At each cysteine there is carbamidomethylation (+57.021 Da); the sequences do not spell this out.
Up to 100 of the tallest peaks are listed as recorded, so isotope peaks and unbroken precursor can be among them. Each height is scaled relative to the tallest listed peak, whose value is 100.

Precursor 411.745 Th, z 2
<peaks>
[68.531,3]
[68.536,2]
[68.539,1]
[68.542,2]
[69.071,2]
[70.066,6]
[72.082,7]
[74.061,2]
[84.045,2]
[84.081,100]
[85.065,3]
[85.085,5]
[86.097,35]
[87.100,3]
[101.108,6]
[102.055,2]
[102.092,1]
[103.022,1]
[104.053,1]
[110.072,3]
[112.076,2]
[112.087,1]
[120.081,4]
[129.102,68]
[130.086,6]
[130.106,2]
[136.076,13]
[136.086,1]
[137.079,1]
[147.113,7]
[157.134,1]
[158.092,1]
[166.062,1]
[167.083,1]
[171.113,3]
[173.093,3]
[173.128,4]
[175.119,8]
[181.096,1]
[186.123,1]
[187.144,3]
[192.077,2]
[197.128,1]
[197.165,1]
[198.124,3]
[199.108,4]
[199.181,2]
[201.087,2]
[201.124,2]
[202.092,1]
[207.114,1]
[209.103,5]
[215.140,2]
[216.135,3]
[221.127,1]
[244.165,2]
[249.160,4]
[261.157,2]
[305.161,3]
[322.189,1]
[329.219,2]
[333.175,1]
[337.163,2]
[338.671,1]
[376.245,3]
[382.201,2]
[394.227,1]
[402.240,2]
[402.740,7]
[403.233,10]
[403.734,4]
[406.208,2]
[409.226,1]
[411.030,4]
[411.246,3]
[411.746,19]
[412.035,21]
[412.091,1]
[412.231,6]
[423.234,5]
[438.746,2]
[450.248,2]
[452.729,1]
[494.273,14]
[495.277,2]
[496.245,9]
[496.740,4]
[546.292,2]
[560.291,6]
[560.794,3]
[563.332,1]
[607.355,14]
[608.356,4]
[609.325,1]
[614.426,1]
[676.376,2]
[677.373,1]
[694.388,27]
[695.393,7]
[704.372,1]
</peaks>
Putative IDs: {"KSIATFR": 0.99}
Modifications: none; Protein match: Large ribosomal subunit protein uL5 (rplE, Q99S33); Location: 72-78; Species: Staphylococcus aureus; Measured neutral mass: 821.475 Da; Residues whose order the peaks leave open: none
Annotation: Imm-T = 74.061, Imm-K-NH3 = 84.081, Imm-K-NH3 M+1 = 85.085, Imm-L/I = 86.097, Imm-L/I M+1 = 87.100, a(1) = 101.108, Imm-R-NH3 = 112.087, Imm-F = 120.081, y(1)-NH3 = 158.092, y(1) = 175.119, b(2)-H2O = 198.124, b(2)-NH3 = 199.108, b(2) = 216.135, y(2)-NH3 = 305.161, y(2) = 322.189, b(3) = 329.219, precursor-H2O++ = 402.740, precursor-NH3++ = 403.233, precursor-NH3++ M+1 = 403.734, y(3)-NH3 = 406.208, precursor++ = 411.746, y(3) = 423.234, y(4) = 494.273, y(4) M+1 = 495.277, y(5) = 607.355, y(5) M+1 = 608.356, y(6)-H2O = 676.376, y(6)-H2O M+1 = 677.373, y(6) = 694.388, y(6) M+1 = 695.393

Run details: The sample was obtained from Staphylococcus aureus. Conditions of this sample: material: cytoplasmic proteins; method: label-free nanoLC-MS/MS. Protease for the digest: trypsin.